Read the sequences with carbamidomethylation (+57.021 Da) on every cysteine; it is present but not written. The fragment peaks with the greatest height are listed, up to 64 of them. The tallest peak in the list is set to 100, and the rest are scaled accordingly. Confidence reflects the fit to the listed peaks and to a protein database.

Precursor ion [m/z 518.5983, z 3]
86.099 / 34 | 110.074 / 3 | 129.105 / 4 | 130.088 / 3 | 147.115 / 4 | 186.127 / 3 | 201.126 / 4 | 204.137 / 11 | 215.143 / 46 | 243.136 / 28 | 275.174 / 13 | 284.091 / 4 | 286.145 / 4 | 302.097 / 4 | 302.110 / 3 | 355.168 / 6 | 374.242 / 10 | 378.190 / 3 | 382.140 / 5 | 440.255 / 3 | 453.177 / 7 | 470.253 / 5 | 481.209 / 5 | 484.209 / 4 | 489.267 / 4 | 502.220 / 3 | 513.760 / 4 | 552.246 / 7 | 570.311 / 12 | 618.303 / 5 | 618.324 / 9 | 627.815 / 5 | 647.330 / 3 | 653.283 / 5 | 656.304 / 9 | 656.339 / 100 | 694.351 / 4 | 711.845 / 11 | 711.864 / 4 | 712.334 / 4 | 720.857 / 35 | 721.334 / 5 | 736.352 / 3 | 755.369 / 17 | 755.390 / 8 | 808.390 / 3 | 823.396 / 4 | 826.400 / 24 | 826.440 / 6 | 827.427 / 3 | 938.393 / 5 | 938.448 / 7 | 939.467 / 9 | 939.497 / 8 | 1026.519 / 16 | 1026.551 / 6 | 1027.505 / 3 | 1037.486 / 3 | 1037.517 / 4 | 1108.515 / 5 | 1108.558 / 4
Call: LEGDLSLAHEDVAGK, probability 99%
PTMs: none
Bonds covered: 14 of 14
From protein: Protein AHNAK2 (AHNAK2, Q8IVF2)
Residues the ladder does not order: none
Fragment annotation: immonium L/I (86.099); immonium H (110.074); y1-H2O (129.105); y1-NH3 (130.088); y1 (147.115); y2-H2O (186.127); int. LS (201.126); y2 (204.137); a2 (215.143); b2 (243.136); y3 (275.174); y4 (374.242); y7^2 (378.190); int. HED (382.140); int. AHED (453.177); y9^2 (470.253); int. HEDV (481.209); y5 (489.267); y10^2 (513.760); y11^2 (570.311); y6 (618.303); y12^2 (627.815); y13-H2O^2 (647.330); y13^2 (656.339); y14-H2O^2 (711.845); y14-NH3^2 (712.334); y14^2 (720.857); y7 (755.369); y8-H2O (808.390); y8 (826.400); y9 (939.497); y10 (1026.519)

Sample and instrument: Sample organism: Homo sapiens. Deep one-shot shotgun proteome profiling of an adult human dermal fibroblast cell line using a two-meter monolithic silica C18 capillary column without prefractionation. Triplicate measurements were merged to build a customised protein database for a project on iPS cells. Enzyme: trypsin. Instrument = TripleTOF 5600.